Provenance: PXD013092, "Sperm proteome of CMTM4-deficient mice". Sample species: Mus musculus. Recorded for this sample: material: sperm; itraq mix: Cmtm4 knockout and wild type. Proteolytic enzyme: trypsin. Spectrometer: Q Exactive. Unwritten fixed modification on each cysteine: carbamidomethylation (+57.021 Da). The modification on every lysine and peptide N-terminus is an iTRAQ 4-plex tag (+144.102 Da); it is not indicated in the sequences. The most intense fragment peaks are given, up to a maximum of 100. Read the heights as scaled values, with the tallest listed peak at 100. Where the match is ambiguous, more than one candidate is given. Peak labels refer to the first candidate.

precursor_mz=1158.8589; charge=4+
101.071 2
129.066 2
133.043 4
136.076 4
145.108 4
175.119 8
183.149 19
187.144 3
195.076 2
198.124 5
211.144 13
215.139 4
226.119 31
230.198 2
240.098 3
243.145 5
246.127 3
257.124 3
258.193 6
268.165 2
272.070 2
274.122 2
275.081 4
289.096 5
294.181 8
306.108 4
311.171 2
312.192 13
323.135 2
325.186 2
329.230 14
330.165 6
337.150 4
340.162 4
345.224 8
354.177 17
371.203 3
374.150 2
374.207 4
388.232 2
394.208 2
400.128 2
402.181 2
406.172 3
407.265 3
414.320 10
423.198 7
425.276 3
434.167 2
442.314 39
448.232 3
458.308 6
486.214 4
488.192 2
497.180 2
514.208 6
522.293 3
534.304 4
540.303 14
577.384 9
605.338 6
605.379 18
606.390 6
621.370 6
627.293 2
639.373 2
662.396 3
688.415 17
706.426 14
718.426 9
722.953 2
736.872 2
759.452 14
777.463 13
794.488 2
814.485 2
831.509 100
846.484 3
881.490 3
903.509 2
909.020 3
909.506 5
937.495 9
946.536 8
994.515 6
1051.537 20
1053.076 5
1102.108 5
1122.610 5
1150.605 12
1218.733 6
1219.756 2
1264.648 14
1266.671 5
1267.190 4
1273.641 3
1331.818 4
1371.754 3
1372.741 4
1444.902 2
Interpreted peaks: 175.119 = y1, 345.224 = y3, 458.308 = y4, 621.370 = y5, 831.509 = y7, 946.536 = y8, 1218.733 = y9, 1331.818 = y10, 1444.902 = y11, 722.953 = y11^2, 909.020 = y14^2, 1102.108 = y18^2, 1371.754 = y23^2, 258.193 = b1, 329.230 = b2, 442.314 = b3, 605.379 = b4, 706.426 = b5, 777.463 = b6, 937.495 = b7, 994.515 = b8, 1051.537 = b9, 1150.605 = b10, 1264.648 = b11, 814.485 = y7-NH3, 688.415 = b5-H2O, 759.452 = b6-H2O, 230.198 = a1, 414.320 = a3, 577.384 = a4, 1122.610 = a10, 183.149 = int. LP-CO, 187.144 = int. IT-CO, 198.124 = int. PQ-CO, 211.144 = int. LP, 215.139 = int. IT, 226.119 = int. PQ, 246.127 = int. CL-CO, 257.124 = int. QQ, 274.122 = int. CL, 275.081 = int. CGG, 289.096 = int. QC, 294.181 = int. PIT-H2O, 311.171 = int. VNP, 312.192 = int. PIT, 330.165 = int. TLD, 340.162 = int. NPQ, 354.177 = int. PQQ, 374.150 = int. CGGV, 374.207 = int. PLY, 388.232 = int. KD, 402.181 = int. QCL, 425.276 = int. LPIT, 514.208 = int. PQQC, 540.303 = int. PITLD, 627.293 = int. PQQCL, 639.373 = int. PITLDV, 101.071 = imm. Q, 133.043 = imm. C(cam), 136.076 = imm. Y, 145.108 = cleaved tag
Rank 1: LALYTACGGVNPQQCLPITLDVGTENEELLKDPLYIGLR (confidence 99%)
Modified residues: only the fixed ones; Chemical formula: C200[13C]6H335N51[15N]2O63S2; Calculated monoisotopic mass: 4631.4223 Da; Precursor error: -3.4 ppm; Share of listed intensity explained: 82%; Organism: Mus musculus; Order not shown by the fragments: P12-L16, P17-D21, V22-E25, N26-E28, P33-L34, G37-L38